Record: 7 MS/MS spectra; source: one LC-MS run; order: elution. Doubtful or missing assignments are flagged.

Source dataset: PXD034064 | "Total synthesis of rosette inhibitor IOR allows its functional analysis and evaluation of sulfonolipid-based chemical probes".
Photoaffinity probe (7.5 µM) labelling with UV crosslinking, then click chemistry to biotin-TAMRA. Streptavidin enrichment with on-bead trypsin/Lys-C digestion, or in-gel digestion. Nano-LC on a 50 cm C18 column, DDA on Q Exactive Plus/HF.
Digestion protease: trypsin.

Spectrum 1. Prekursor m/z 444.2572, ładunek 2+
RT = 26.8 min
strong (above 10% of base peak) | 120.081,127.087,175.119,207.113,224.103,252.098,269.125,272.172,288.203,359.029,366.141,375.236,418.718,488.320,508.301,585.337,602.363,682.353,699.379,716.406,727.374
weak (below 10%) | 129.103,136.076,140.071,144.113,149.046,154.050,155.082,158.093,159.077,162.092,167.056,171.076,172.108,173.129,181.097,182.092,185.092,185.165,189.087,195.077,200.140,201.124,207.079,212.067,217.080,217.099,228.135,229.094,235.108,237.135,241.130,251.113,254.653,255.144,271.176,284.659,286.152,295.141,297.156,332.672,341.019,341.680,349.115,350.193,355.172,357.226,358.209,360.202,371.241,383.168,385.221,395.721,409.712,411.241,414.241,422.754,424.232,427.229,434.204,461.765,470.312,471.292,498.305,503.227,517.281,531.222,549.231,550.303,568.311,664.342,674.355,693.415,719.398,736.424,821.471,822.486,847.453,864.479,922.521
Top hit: K(carb)NNLSIR - 0.55 / (carb)-KNNLSIR - 0.35
Protein: Ras2 (PTSG_04610, F2U7X6)
Protein positions: 355-361
Fragment ions (best match): [(602.36, "y5"), (375.24, "y3"), (175.12, "y1"), (716.41, "y6"), (269.13, "b2-17"), (488.32, "y4"), (288.20, "y2"), (699.38, "y6-17"), (585.34, "y5-17"), (383.17, "b3-17"), (144.11, "a1"), (158.09, "y1-17"), (271.18, "y2-17"), (358.21, "y3-17"), (350.19, "y6-17^2+"), (471.29, "y4-17"), (286.15, "b2"), (357.23, "y3-18"), (470.31, "y4-18")]

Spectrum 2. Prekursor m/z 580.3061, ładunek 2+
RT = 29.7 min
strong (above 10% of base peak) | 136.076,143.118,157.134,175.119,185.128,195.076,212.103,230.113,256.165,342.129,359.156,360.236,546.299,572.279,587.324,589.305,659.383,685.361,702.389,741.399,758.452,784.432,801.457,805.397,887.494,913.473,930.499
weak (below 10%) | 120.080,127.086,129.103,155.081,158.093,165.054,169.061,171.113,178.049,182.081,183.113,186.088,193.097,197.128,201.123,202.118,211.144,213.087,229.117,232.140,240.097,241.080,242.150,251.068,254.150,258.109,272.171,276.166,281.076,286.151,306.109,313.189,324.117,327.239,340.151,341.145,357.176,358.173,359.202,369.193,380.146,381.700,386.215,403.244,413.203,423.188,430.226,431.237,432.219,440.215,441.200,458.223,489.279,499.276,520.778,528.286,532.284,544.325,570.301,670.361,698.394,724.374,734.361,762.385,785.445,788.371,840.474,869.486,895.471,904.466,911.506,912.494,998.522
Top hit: TQEVLGEK(carb)GR - 0.90
Modified residues: carbamylation on K8
Precursor mass error: -1.4 ppm
Bonds covered: 8 of 9
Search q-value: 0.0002
Protein: 40S ribosomal protein S3 (PTSG_02490, F2U2C5)
Protein positions: 56-65
Fragment ions: [(230.11, "b2"), (359.16, "b3"), (589.31, "y5"), (702.39, "y6"), (930.50, "y8"), (801.46, "y7"), (913.47, "y8-17"), (175.12, "y1"), (685.36, "y6-17"), (572.28, "y5-17"), (342.13, "b3-17"), (143.12, "internal LG-28"), (212.10, "b2-18"), (784.43, "y7-17"), (258.11, "internal QE"), (403.24, "y3"), (213.09, "b2-17"), (458.22, "b4"), (171.11, "internal LG"), (232.14, "y2"), (202.12, "a2"), (341.15, "b3-18"), (532.28, "y4"), (386.22, "y3-17"), (912.49, "y8-18"), (286.15, "y5-18^2+"), (201.12, "internal EV-28"), (158.09, "y1-17"), (229.12, "internal EV"), (430.23, "a4"), (520.78, "y9-18^2+"), (357.18, "internal QEV"), (240.10, "internal QE-18"), (440.22, "b4-18"), (441.20, "b4-17"), (358.17, "internal GEK(carb)")]

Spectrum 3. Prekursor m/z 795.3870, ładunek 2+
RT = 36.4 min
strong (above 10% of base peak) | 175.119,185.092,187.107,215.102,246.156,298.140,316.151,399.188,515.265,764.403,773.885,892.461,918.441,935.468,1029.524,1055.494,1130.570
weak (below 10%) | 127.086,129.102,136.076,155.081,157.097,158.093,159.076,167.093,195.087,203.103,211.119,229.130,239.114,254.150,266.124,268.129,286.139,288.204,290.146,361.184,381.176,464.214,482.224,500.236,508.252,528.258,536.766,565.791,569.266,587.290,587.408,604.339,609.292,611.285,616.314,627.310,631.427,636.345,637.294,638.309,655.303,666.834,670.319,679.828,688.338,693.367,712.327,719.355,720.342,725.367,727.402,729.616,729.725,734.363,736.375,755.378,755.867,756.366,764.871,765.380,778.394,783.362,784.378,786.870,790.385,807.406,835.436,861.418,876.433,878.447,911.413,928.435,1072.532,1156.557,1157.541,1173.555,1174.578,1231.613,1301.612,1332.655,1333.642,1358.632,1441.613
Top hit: DVTTTHGAAGK(carb)FDAR - 0.85
Modified residues: carbamylation on K11
Precursor mass error: +0.0 ppm
Bonds covered: 13 of 14
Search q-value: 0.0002
Protein: Eukaryotic translation initiation factor 3 subunit I (PTSG_12096, F2U780)
Protein positions: 255-269
Fragment ions: [(246.16, "y2"), (187.11, "a2"), (935.47, "y9"), (918.44, "y9-17"), (215.10, "b2"), (175.12, "y1"), (185.09, "internal TT-18"), (1055.49, "y10-17"), (316.15, "b3"), (298.14, "b3-18"), (399.19, "b4-18"), (536.77, "y10^2+"), (500.24, "b5-18"), (1072.53, "y10"), (528.26, "y10-17^2+"), (712.33, "b7"), (786.87, "precursor-17^2+"), (783.36, "b8"), (239.11, "internal TH"), (195.09, "internal HG"), (807.41, "y7"), (790.39, "y7-17"), (736.38, "y6"), (637.29, "b6-18"), (508.25, "y4"), (158.09, "y1-17"), (627.31, "a6"), (878.45, "y8"), (211.12, "internal TH-28"), (861.42, "y8-17"), (1156.56, "y11-17"), (655.30, "b6"), (229.13, "y2-17"), (361.18, "y3"), (587.29, "y11^2+"), (679.83, "y13-17^2+"), (266.12, "internal HGA"), (911.41, "b10"), (688.34, "y13^2+"), (167.09, "internal HG-28"), (203.10, "internal TT"), (1358.63, "y13-17")]

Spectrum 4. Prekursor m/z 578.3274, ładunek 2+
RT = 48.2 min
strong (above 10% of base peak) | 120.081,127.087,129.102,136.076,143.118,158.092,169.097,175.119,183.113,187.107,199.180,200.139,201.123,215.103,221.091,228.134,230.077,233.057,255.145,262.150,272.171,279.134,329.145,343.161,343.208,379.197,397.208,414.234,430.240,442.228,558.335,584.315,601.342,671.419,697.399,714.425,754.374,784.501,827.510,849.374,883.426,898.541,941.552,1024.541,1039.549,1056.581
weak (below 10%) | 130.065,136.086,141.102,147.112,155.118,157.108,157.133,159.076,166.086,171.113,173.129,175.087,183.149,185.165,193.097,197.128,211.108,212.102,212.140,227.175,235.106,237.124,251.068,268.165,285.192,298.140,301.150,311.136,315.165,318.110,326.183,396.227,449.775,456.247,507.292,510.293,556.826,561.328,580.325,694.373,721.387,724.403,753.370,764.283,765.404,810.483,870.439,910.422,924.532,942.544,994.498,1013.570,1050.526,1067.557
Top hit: VDNILK(carb)SAPR - 0.90
Modified residues: carbamylation on K6
Precursor mass error: -0.5 ppm
Bonds covered: 9 of 9
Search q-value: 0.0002
Protein: CCT-beta (PTSG_09309, F2UM94)
Protein positions: 516-525
Fragment ions: [(714.43, "y6"), (329.15, "b3"), (430.24, "y4"), (200.14, "internal NI-28"), (175.12, "y1"), (601.34, "y5"), (215.10, "b2"), (272.17, "y2"), (697.40, "y6-17"), (584.32, "y5-17"), (230.08, "internal DN"), (255.15, "y2-17"), (228.13, "internal NI"), (187.11, "a2"), (414.23, "a4"), (199.18, "internal IL-28"), (169.10, "internal AP"), (941.55, "y8"), (343.21, "y3"), (343.16, "internal DNI"), (827.51, "y7"), (1039.55, "y9-17"), (442.23, "b4"), (1056.58, "y9"), (158.09, "y1-17"), (924.53, "y8-17"), (227.18, "internal IL"), (301.15, "a3"), (311.14, "b3-18"), (141.10, "internal AP-28"), (326.18, "y3-17"), (285.19, "internal LK(carb)"), (456.25, "internal DNIL"), (810.48, "y7-17"), (159.08, "internal SA"), (157.11, "y1-18")]

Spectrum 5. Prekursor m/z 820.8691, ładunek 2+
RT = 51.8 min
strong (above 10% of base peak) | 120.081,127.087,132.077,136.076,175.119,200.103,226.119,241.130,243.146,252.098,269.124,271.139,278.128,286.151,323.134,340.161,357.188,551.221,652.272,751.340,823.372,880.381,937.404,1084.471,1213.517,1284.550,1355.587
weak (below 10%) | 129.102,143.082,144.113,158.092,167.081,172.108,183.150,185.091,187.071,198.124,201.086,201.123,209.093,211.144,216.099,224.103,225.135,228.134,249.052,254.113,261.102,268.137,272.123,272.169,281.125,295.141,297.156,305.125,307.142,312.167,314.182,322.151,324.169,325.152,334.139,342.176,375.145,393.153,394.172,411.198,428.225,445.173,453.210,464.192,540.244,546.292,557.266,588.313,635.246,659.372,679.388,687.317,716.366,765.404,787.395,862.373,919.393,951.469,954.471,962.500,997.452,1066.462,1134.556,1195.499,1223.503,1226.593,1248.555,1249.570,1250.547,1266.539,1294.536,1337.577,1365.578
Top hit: NK[+43.0058]AAEFGEVTSADCR - 0.40
Fragment ions: [(278.13, "y2"), (286.15, "b2"), (269.12, "b2-17"), (1084.47, "y10"), (937.40, "y9"), (1355.59, "y13"), (1284.55, "y12"), (340.16, "b3-17"), (357.19, "b3"), (1213.52, "y11"), (751.34, "y7"), (175.12, "y1"), (652.27, "y6"), (551.22, "y5"), (243.15, "internal K[+43.0058]A"), (880.38, "y8"), (120.08, "immonium F"), (411.20, "b4-17"), (1195.50, "y11-18"), (314.18, "internal K[+43.0058]AA"), (428.23, "b4"), (272.12, "internal AAE"), (393.15, "y3"), (143.08, "internal AA"), (201.09, "internal AE"), (540.24, "b5-17"), (158.09, "y1-17"), (1337.58, "y13-18"), (464.19, "y4"), (1266.54, "y12-18"), (557.27, "b5"), (187.07, "internal GE"), (334.14, "internal EFG"), (635.25, "y6-17"), (254.11, "internal AAE-18"), (261.10, "y2-17"), (201.12, "internal VT"), (919.39, "y9-18"), (1066.46, "y10-18"), (268.14, "b2-18"), (862.37, "y8-18"), (375.15, "y3-18")]

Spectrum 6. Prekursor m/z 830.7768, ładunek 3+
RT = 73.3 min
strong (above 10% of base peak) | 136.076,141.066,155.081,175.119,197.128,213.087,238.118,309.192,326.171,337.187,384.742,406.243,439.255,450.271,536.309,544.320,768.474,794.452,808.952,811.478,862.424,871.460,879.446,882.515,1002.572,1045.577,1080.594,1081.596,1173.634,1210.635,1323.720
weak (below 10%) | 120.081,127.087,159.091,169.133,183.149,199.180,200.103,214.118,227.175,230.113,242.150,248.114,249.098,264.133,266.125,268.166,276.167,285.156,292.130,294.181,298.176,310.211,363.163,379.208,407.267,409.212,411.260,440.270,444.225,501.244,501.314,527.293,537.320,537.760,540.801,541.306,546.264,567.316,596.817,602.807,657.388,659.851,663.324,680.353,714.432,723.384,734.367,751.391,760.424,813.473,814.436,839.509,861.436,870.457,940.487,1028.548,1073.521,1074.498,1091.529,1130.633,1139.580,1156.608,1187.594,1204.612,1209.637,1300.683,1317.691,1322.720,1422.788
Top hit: QHIGPFAQPDLIQYAPGLPK(carb)TR - 0.90
Modified residues: carbamylation on K20
Precursor mass error: -3.8 ppm
Bonds covered: 15 of 21
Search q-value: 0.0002
Protein: acetate--CoA ligase (PTSG_13092, F2UQ76)
Protein positions: 420-441
Fragment ions: [(811.48, "y7"), (544.32, "y4"), (136.08, "immonium Y"), (326.17, "internal PDL"), (882.52, "y8"), (879.45, "b8"), (1045.58, "y9"), (862.42, "b8-17"), (175.12, "y1"), (439.26, "internal PDLI"), (406.24, "y7^2+"), (794.45, "y7-17"), (1173.63, "y10"), (1204.61, "b11"), (751.39, "b7"), (602.81, "b11^2+"), (1074.50, "b10-17"), (861.44, "b8-18"), (1187.59, "b11-17"), (120.08, "immonium F"), (268.17, "internal IGP"), (546.26, "b10^2+"), (527.29, "y4-17"), (714.43, "y6"), (1091.53, "b10"), (567.32, "internal PDLIQ"), (1317.69, "b12"), (249.10, "b2-17"), (266.13, "b2"), (379.21, "b3"), (663.32, "b6-17"), (680.35, "b6"), (1156.61, "y10-17"), (734.37, "b7-17"), (1028.55, "y9-17"), (1073.52, "b10-18"), (444.23, "internal PFAQ"), (248.11, "b2-18"), (723.38, "b13^2+"), (537.76, "b10-17^2+"), (276.17, "y2")]

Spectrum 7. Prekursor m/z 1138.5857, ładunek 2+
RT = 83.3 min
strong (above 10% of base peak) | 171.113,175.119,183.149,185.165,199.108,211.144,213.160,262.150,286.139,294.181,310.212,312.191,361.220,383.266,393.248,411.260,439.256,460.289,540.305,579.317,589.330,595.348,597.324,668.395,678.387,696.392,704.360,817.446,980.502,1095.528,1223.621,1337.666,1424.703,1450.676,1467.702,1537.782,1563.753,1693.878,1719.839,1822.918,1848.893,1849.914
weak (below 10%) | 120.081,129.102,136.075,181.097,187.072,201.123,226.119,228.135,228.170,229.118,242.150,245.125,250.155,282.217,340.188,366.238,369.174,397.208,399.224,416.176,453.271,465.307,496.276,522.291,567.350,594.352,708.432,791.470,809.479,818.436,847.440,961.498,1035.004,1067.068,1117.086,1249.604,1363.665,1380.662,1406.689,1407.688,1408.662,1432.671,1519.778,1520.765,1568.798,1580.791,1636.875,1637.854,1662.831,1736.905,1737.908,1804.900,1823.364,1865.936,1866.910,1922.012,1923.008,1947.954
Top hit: TPLVEGVLSNK(carb)DYLDEVVSR - 0.85
Modified residues: carbamylation on K11
Precursor mass error: -5.6 ppm
Bonds covered: 17 of 19
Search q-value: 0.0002
Protein: Cinnamyl-alcohol dehydrogenase family/CAD family (PTSG_01107, F2U0U2)
Protein positions: 525-544
Fragment ions: [(312.19, "b3"), (589.33, "y5"), (980.50, "y8"), (411.26, "b4"), (211.14, "internal PL"), (199.11, "b2"), (1095.53, "y9"), (1450.68, "y12-17"), (597.32, "b6"), (175.12, "y1"), (171.11, "a2"), (383.27, "a4"), (310.21, "internal PLV"), (1563.75, "y13-17"), (294.18, "b3-18"), (262.15, "y2"), (696.39, "b7"), (439.26, "internal PLVE"), (704.36, "y6"), (817.45, "y7"), (668.40, "a7"), (361.22, "y3"), (460.29, "y4"), (595.35, "internal PLVEGV"), (540.31, "b5"), (1719.84, "y15-17"), (183.15, "internal PL-28"), (286.14, "internal VEG"), (678.39, "b7-18"), (393.25, "b4-18"), (579.32, "b6-18"), (213.16, "internal LV"), (1467.70, "y12"), (1848.89, "y16-17"), (185.17, "internal LV-28"), (1363.67, "y11-17"), (1580.79, "y13"), (496.28, "internal PLVEG"), (229.12, "internal VE"), (522.29, "b5-18"), (136.08, "immonium Y"), (1947.95, "y17-17"), (201.12, "internal LS"), (1737.91, "y15 isotope"), (399.22, "internal LVEG"), (187.07, "internal EG"), (1736.91, "y15"), (1865.94, "y16"), (809.48, "b8"), (1662.83, "y14-17"), (245.13, "y2-17"), (1249.60, "y10-17"), (181.10, "b2-18"), (1380.66, "y11"), (791.47, "b8-18")]